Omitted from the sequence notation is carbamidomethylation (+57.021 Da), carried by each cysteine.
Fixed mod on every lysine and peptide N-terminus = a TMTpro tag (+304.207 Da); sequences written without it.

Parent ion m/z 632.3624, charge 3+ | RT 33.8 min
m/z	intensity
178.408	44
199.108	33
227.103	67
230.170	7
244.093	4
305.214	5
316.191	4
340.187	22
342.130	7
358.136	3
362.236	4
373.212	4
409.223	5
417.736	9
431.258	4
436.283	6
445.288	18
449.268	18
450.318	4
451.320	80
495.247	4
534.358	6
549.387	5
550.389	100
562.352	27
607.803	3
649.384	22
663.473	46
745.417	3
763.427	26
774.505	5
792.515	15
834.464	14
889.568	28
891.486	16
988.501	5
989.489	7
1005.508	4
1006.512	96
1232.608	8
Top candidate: GSLSNAGDPEIVK (0.99)
Mods: only the fixed ones | Theoretical neutral mass: 1894.0657 Da | Error: -0.2 ppm | Intensity explained: 88% | From protein: Nardilysin (NRDC, O43847) | Residues: 93-105 | Taxon: Homo sapiens | Precursor neutral mass: 1894.065 Da | Stretches of unproven order: none
Peaks accounted for: y2 550.389, b8 1006.512, y1 451.320, internal-PE 227.103, y3 663.473, internal-PE-CO 199.108, y5 889.568, b3 562.352, b5 763.427, internal-PEI 340.187, b4 649.384, b2 449.268, y5^2+ 445.288, b7 891.486, y4 792.515, b6 834.464, b10 1232.608, b8-NH3 989.489, internal-DPE 342.130, a3 534.358, y5-H2O^2+ 436.283, b8-H2O 988.501, whole tag 305.214, y4-H2O 774.505, b1 362.236, b2-H2O 431.258, internal-AGD 244.093, b5-H2O 745.417, internal-NAGD 358.136

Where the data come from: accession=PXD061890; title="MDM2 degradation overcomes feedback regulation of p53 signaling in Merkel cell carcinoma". Organism(s): Homo sapiens. Proteolysis was carried out with trypsin. For these measurements the instrument was Orbitrap Fusion Lumos and fragmentation was done by HCD.